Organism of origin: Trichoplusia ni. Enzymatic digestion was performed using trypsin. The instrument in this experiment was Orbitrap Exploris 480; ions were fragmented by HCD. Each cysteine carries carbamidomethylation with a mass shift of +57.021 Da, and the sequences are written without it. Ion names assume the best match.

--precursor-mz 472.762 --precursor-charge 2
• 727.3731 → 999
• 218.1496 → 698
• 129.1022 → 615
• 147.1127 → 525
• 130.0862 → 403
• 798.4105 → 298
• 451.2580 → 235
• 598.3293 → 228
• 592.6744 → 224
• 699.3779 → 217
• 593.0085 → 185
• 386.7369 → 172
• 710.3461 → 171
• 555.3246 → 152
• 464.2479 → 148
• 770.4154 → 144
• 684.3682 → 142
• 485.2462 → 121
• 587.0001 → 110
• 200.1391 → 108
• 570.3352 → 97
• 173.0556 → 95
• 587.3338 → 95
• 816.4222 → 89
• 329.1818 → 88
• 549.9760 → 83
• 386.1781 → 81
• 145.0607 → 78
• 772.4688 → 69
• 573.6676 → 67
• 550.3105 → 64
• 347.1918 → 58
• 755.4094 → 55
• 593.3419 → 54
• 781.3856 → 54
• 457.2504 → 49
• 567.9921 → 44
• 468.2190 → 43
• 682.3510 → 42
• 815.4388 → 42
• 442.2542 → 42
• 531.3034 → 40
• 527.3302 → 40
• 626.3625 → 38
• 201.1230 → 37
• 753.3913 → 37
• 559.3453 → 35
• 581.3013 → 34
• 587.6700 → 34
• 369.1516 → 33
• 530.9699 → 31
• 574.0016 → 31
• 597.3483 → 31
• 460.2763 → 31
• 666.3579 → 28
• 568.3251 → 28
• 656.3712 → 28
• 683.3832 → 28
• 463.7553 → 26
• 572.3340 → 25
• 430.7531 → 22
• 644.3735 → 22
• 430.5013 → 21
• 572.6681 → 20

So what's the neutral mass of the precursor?
With 1.00728 as the proton mass, (m/z − 1.00728) × 2 = 943.509 Da.

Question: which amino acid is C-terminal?
K = lysine.

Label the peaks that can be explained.
y_1 +K = 147.1127; y_2 +A = 218.1496; y_3 +E = 347.1918; y_4 +I = 460.2763; y_5 +V = 559.3453; y_7 +GR = 772.4688; y_7²⁺ = 386.7369; b_1 +[Carbamyl]-E = 173.0556; b_3 +GR = 386.1781; b_4 +V = 485.2462; b_5 +I = 598.3293; b_6 +E = 727.3731; b_7 +A = 798.4105; y_1-H2O = 129.1022; y_1-NH3 = 130.0862; y_2-H2O = 200.1391; y_2-NH3 = 201.1230; y_3-H2O = 329.1818; b_3-NH3 = 369.1516; b_4-NH3 = 468.2190; b_5-NH3 = 581.3013; b_6-NH3 = 710.3461; b_7-NH3 = 781.3856; a_1 = 145.0607; a_4 = 457.2504; a_5 = 570.3352; a_6 = 699.3779; a_7 = 770.4154; parent-H2O²⁺ = 463.7553; parent-NH3²⁺ = 464.2479

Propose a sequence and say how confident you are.
* [Carbamyl]-EGRVIEAK: 90%